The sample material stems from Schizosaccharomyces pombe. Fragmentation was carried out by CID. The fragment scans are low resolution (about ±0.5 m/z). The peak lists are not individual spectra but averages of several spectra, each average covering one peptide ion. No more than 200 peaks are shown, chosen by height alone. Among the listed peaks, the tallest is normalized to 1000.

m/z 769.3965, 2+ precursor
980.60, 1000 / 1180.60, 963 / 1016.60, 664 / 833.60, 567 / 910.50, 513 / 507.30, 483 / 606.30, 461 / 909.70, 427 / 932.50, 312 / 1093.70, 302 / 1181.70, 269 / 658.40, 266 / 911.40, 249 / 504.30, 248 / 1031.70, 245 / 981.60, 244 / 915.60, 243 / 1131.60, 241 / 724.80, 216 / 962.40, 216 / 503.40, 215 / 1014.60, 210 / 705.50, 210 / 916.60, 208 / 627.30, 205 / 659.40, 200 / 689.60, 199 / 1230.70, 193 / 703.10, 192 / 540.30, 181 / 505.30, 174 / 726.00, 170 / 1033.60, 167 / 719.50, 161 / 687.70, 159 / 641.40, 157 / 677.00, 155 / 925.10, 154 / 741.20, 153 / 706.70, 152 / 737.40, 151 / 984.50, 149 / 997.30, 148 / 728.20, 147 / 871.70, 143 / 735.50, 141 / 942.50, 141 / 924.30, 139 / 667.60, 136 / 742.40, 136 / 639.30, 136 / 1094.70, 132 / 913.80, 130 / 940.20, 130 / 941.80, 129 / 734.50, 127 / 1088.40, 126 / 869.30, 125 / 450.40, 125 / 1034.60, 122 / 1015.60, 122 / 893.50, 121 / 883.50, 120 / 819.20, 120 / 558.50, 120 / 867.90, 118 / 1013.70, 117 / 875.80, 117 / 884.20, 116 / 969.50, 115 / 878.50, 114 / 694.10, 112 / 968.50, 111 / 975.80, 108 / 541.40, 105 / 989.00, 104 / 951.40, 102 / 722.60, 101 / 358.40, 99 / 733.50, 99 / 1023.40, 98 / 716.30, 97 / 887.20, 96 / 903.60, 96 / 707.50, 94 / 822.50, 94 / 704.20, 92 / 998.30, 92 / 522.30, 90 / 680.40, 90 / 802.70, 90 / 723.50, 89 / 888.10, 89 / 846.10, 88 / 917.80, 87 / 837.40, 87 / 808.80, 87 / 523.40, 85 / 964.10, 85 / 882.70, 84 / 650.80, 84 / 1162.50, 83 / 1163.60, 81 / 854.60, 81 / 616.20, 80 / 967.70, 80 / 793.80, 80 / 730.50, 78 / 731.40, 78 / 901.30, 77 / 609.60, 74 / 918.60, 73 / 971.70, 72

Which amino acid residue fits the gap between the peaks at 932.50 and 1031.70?
Observed 99.20, residue mass 99.07, matched to valine (V).

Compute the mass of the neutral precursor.
Result 1536.778 Da; calc: (m/z − 1.00728) × 2.

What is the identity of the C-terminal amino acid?
Lysine (K).

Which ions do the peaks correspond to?
450.40 [y4] | 507.30 [y5] | 606.30 [y6] | 719.50 [y7] | 833.60 [y8] | 980.60 [y9] | 1093.70 [y10] | 1180.60 [y11] | 358.40 [b4] | 558.50 [b6] | 705.50 [b7] | 932.50 [b9] | 1031.70 [b10] | 540.30 [b6-H2O] | 1013.70 [b10-H2O] | 1014.60 [b10-NH3] | 981.60 [y9 M+1] | 1015.60 [b10-NH3 M+1] | 1094.70 [y10 M+1] | 1181.70 [y11 M+1]

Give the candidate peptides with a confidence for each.
SGNVSLFNIVGSESK, almost certain

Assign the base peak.
You are looking at y9 at m/z 980.60, which corresponds to the last 9 residues (FNIVGSESK), charge 1+.

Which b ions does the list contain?
b4, b6, b7, b9 and b10.

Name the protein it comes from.
Pre-mRNA-splicing factor cwf20 (cwf20, Q9USK4), residues 139 to 153.